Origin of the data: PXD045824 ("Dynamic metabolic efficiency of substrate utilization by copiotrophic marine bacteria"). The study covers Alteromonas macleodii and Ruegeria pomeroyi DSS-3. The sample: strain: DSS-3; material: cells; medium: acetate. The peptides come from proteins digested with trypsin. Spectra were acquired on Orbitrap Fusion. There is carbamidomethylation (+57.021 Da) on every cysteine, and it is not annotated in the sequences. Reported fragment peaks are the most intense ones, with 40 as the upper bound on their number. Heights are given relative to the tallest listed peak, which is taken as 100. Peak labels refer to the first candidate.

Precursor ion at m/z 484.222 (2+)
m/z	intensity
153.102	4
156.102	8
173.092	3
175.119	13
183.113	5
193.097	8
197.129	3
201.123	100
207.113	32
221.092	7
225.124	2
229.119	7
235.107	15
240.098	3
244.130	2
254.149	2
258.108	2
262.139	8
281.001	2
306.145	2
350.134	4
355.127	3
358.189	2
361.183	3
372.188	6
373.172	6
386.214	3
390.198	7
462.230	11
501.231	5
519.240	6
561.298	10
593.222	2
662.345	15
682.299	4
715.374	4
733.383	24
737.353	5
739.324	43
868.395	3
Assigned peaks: 262.139 [y(2)], 390.198 [y(3)], 519.240 [y(4)], 682.299 [y(5)], 739.324 [y(6)], 229.119 [b(2)], 244.130 [y(2)-H2O], 372.188 [y(3)-H2O], 373.172 [y(3)-NH3], 501.231 [y(4)-H2O], 201.123 [a(2)], 193.097 [int. GY-CO], 221.092 [int. GY], 240.098 [int. EQ-H2O], 258.108 [int. EQ], 350.134 [int. GYE]
Hits:
1. DIGYEQDK: 99%
Formula: C41H62N10O17
Cleavages seen: 5 of 7
Observed mass: 966.429 Da